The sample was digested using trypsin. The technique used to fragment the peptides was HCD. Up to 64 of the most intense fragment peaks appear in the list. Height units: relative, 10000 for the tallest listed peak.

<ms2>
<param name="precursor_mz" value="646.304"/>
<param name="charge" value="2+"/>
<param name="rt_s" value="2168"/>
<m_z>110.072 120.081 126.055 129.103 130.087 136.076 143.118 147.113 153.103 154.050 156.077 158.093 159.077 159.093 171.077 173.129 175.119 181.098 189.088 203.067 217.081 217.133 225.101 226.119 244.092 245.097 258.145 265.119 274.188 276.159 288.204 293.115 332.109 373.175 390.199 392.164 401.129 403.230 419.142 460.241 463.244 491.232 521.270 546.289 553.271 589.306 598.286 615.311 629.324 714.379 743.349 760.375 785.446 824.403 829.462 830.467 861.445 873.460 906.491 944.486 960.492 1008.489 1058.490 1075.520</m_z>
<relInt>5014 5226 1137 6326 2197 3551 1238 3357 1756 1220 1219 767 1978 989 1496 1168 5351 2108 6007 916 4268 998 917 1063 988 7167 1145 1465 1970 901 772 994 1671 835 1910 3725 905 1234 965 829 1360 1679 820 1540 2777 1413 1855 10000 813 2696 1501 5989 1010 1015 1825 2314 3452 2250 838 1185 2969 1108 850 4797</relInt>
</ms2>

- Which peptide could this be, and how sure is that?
  SEDSLNGWEVR (0.90)

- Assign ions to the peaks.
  {"y1-NH3": 158.093, "imm. W": 159.093, "y1": 175.119, "a2": 189.088, "b2": 217.081, "y2": 274.188, "b3": 332.109, "b4-H2O": 401.129, "y3": 403.230, "b4": 419.142, "y4": 589.306, "y6-NH3": 743.349, "y6": 760.375, "y7": 873.460, "y8": 960.492, "y9-NH3": 1058.490, "y9": 1075.520}